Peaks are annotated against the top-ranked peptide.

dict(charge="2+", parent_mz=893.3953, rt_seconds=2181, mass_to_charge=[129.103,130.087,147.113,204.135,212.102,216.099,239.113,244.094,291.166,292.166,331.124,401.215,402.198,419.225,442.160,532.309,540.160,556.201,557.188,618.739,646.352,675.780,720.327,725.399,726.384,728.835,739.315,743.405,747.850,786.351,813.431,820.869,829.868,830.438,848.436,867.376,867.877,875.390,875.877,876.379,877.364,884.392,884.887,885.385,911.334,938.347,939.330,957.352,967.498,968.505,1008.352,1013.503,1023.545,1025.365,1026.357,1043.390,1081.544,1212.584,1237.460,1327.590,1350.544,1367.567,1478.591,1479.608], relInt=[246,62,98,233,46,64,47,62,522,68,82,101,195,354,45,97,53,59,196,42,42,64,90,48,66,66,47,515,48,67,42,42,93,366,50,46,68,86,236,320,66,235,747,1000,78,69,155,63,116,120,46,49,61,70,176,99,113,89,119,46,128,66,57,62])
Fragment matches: 129.103 is y1-H2O, 130.087 is y1-NH3, 147.113 is y1, 204.135 is y2, 212.102 is internal PN, 216.099 is b2, 244.094 is internal DQ, 291.166 is y3, 331.124 is b3, 401.215 is y4-H2O, 402.198 is y4-NH3, 419.225 is y4, 442.160 is b4-NH3, 532.309 is y5, 556.201 is b5-H2O, 557.188 is b5-NH3, 618.739 is b11-H2O^2, 646.352 is y6, 725.399 is y7-H2O, 726.384 is y7-NH3, 739.315 is b13-H2O^2, 743.405 is y7, 830.438 is y8, 884.392 is precursor-H2O^2, 884.887 is precursor-NH3^2, 885.385 is precursor-NH3^2 iso1, 938.347 is b8-H2O, 939.330 is b8-NH3, 967.498 is y9, 968.505 is y9 iso1, 1026.357 is b9-NH3, 1043.390 is b9, 1081.544 is y10, 1212.584 is y11, 1237.460 is b11-NH3, 1350.544 is b12-NH3, 1367.567 is b12, 1478.591 is b13-NH3
Candidate sequences: {"QSDQDMNHSPNIQSGK": "confident"}
Precursor mass error: +0.7 ppm
Explained intensity: 77%
Backbone bonds with an ion: 13 of 15
Species: Homo sapiens
Observed mass: 1784.776 Da
Order taken from the database: Q1-S2, Q4-D5

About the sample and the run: The study covers Homo sapiens and Mus musculus. Protein digestion was performed with trypsin. Spectrometer: Q Exactive.